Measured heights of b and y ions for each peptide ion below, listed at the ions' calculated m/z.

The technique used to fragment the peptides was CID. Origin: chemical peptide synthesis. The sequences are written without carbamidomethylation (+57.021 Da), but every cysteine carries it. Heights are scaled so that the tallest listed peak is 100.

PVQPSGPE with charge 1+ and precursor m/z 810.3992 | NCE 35
245.113 [11] y2,
302.135 [9] y3,
325.187 [7] b3,
389.167 [5] y4,
422.240 [1] b4,
486.219 [100] y5,
509.272 [6] b5,
566.293 [9] b6,
614.278 [15] y6,
663.346 [2] b7

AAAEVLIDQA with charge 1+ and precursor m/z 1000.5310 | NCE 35
343.161 [1] b4,
442.230 [7] b5,
555.314 [50] b6,
559.309 [10] y5,
658.377 [6] y6,
668.398 [86] b7,
783.425 [46] b8,
787.420 [3] y7,
858.457 [5] y8,
911.483 [100] b9,
929.494 [1] y9

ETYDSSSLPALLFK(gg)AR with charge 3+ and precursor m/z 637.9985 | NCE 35
231.098 [2] b2,
244.651 [1] y3++,
246.156 [8] y2,
318.185 [9] y4++,
374.727 [9] y5++,
431.269 [5] y6++,
466.787 [2] y7++,
488.294 [16] y3,
509.188 [2] b4,
515.314 [100] y8++,
571.856 [25] y9++,
596.220 [2] b5,
615.372 [53] y10++,
658.888 [57] y11++,
683.252 [2] b6,
702.404 [70] y12++,
748.446 [16] y5,
759.917 [48] y13++,
770.284 [2] b7,
833.920 [7] b14++,
841.449 [53] y14++,
861.531 [4] y6,
869.438 [1] b15++,
883.368 [3] b8,
891.973 [1] y15++,
932.568 [2] y7,
1029.620 [14] y8,
1051.458 [2] b10,
1164.542 [2] b11

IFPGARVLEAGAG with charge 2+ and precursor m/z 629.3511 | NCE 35
261.160 [3] b2,
275.135 [2] y4,
404.178 [3] y5,
499.275 [100] y11++,
517.262 [1] y6,
527.806 [2] b10++,
556.317 [6] b11++,
572.809 [3] y12++,
591.835 [27] b12++,
741.441 [1] b7,
854.525 [8] b8,
983.567 [6] b9,
997.543 [18] y11,
1054.604 [2] b10

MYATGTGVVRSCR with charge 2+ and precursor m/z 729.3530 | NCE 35
295.111 [65] b2,
335.150 [24] y2,
366.148 [76] b3,
388.713 [9] y6++,
417.224 [21] y7++,
422.182 [100] y3,
467.196 [15] b4,
496.259 [41] y9++,
518.766 [24] b10++,
524.217 [15] b5,
546.783 [29] y10++,
562.282 [24] b11++,
578.283 [15] y4,
582.301 [97] y11++,
625.265 [15] b6,
642.297 [21] b12++,
663.833 [74] y12++,
677.351 [41] y5,
682.286 [9] b7,
776.420 [9] y6,
781.355 [9] b8,
833.441 [15] y7,
880.423 [6] b9,
934.489 [9] y8,
991.510 [24] y9,
1036.524 [68] b10,
1092.558 [15] y10,
1123.556 [12] b11,
1163.595 [12] y11,
1283.587 [68] b12

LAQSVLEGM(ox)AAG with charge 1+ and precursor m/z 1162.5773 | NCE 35
551.213 [2] y6,
612.372 [4] b6,
664.297 [9] y7,
741.414 [8] b7,
763.365 [2] y8,
798.436 [4] b8,
850.398 [3] y9,
945.471 [25] b9,
978.456 [5] y10,
1016.508 [53] b10,
1087.545 [100] b11

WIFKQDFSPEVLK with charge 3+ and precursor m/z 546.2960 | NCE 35
260.197 [1] y2,
293.184 [12] y5++,
300.171 [16] b2,
336.700 [6] y6++,
359.265 [2] y3,
410.234 [6] y7++,
447.239 [3] b3,
483.248 [16] b7++,
488.308 [2] y4,
526.764 [20] b8++,
531.777 [6] y9++,
575.334 [2] b4,
585.361 [42] y5,
595.824 [7] y10++,
639.811 [1] b10++,
669.359 [100] y11++,
672.393 [35] y6,
689.346 [2] b11++,
725.901 [36] y12++,
745.888 [4] b12++,
818.420 [5] b6,
819.461 [9] y7,
934.488 [3] y8,
965.488 [3] b7,
1052.520 [3] b8,
1062.547 [2] y9